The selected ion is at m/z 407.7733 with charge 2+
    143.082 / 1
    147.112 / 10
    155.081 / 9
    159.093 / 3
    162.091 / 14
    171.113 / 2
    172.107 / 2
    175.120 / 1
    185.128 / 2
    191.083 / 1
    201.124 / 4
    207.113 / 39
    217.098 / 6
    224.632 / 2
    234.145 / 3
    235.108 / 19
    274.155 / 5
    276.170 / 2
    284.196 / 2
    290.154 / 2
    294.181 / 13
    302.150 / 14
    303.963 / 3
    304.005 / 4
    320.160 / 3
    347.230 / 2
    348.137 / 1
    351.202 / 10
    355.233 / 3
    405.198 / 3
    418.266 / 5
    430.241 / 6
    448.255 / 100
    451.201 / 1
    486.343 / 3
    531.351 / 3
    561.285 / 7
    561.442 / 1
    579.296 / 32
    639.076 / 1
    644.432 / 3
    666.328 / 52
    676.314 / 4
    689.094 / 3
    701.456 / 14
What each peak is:
- y7+, 701.456
- y1+, 147.112
- y4+, 418.266
- y4-NH3++, 201.124
- y6+, 644.432
- y5+, 531.351
- y2+, 234.145
- b2+, 171.113
- y3+, 347.230
- b3+, 284.196
Assignment: IGLIALSK
Probability correct: 90%
Other candidates: none found
PTMs: none
Chemical formula: C38H71N9O10
Bonds covered: 7 of 7
Species: Bos taurus
Precursor neutral mass: 813.532 Da
Residues whose order the peaks leave open: none
Further peaks fit a co-eluting peptide: FSMPGFK/2 at m/z 407.20, with b2+ 235.108, y2+ 294.181, y3+ 351.202, y4+ 448.255, y5+ 579.296, y6+ 666.328

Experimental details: The sample derives from Bos taurus. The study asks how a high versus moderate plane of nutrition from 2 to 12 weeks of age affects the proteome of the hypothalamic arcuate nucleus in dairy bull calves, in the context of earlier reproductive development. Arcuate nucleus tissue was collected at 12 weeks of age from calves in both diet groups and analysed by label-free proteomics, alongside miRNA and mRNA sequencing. The sample: material: hypothalamic arcuate nucleus. Protease for the digest: trypsin. The peptide ions were fragmented by HCD; the mass spectrometer was Q Exactive HF.